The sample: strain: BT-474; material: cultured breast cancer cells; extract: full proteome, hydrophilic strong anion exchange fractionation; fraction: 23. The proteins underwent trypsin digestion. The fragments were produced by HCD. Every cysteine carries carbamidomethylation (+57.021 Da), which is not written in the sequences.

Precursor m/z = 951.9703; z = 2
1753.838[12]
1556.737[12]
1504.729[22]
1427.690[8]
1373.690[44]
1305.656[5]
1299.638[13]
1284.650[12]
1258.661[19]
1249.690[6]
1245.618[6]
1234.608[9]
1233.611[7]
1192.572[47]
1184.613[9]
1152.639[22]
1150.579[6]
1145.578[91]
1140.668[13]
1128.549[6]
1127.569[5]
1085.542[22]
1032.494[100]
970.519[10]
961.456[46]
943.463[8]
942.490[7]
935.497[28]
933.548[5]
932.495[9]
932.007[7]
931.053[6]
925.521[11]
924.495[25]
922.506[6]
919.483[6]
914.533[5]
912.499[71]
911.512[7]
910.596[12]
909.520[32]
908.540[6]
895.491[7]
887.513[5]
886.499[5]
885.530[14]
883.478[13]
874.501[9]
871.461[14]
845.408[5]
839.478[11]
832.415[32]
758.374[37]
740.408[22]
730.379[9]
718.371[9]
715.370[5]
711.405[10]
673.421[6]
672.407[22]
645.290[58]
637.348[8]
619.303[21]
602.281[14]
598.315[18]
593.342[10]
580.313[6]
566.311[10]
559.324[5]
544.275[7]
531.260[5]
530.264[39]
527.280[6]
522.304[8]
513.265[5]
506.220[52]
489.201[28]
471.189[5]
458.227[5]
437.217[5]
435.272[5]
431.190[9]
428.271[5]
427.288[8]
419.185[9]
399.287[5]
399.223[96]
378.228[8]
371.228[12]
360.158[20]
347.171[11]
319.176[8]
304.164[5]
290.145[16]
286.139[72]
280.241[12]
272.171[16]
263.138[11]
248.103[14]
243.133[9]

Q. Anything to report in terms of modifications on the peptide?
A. Yes. What should be reported: carbamylation on the N-terminus.

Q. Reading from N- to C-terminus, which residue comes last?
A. Residue: arginine (R).

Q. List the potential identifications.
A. (+43.01)-LELMDIIAENVLSEDR - 0.99

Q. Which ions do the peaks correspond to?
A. int EL at 243.133, b2 at 286.139, y2 at 290.145, int LMD at 360.158, a3 at 371.228, b3 at 399.223, y3 at 419.185, int ELMD at 489.201, y4 at 506.220, b4 at 530.264, y5-NH3 at 602.281, y5 at 619.303, b5 at 645.290, y6 at 718.371, a6 at 730.379, b6 at 758.374, y7 at 832.415, b7 at 871.461, b8 at 942.490, p-NH3^2+ at 943.463, y8 at 961.456, y9 at 1032.494, y10-H2O at 1127.569, y10-NH3 at 1128.549, y10 at 1145.578, y11 at 1258.661, b11 at 1284.650, y12 at 1373.690, y13 at 1504.729

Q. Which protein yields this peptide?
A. Vacuolar protein sorting-associated protein 33A (VPS33A, Q96AX1), residues 87 to 102.

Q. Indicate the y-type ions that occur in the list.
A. y2, y3, y4, y5, y6, y7, y8, y9, y10, y11, y12 and y13.

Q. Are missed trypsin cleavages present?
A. No missed cleavages.

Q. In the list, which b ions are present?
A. b2, b3, b4, b5, b6, b7, b8 and b11.